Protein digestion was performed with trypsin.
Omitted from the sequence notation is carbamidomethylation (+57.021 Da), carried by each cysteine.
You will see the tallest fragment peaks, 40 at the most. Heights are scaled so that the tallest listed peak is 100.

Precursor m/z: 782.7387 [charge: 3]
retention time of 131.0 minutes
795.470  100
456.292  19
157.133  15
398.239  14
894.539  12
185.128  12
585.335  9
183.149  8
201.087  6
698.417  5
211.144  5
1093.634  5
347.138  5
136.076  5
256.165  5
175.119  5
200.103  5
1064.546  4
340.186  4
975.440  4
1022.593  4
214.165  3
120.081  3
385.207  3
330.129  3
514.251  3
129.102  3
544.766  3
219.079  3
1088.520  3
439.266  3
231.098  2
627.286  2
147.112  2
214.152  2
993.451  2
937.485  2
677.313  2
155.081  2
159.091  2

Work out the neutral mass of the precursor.
2345.194 Da, which is the difference m/z − 1.00728 multiplied by 3.

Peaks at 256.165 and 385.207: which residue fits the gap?
The distance between the peaks is 129.042, which fits the residue mass of glutamate (E), 129.043.

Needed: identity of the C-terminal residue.
Arginine, written R.

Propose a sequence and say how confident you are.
{"AIAEEYNTTLM[+15.9949]AQVPIEPAIR": "99%"}

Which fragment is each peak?
| m/z | ion |
|---|---|
| 136.08 | imm(Y) |
| 157.13 | a2 |
| 175.12 | y1 |
| 183.15 | internal-PI-28 |
| 185.13 | b2 |
| 200.10 | internal-AQ |
| 201.09 | internal-AE |
| 211.14 | internal-PI |
| 219.08 | internal-M[+15.9949]A |
| 256.17 | b3 |
| 330.13 | internal-AEE |
| 340.19 | internal-PIE |
| 347.14 | internal-M[+15.9949]AQ |
| 385.21 | b4 |
| 398.24 | y7(2+) |
| 439.27 | y4-17 |
| 456.29 | y4 |
| 514.25 | b5 |
| 585.34 | y5 |
| 677.31 | b6 |
| 698.42 | y6 |
| 795.47 | y7 |
| 894.54 | y8 |
| 975.44 | b9-18 |
| 993.45 | b9 |
| 1022.59 | y9 |
| 1088.52 | b10-18 |
| 1093.63 | y10 |

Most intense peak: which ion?
The signal at m/z 795.470 is annotated y7: the last 7 residues (PIEPAIR), charge 1+.

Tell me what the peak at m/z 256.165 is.
m/z 256.165: b3, the first 3 residues (AIA), charge 1+.

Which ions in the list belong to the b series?
b2, b3, b4, b5, b6 and b9.

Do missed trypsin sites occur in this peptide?
Missed cleavages: none.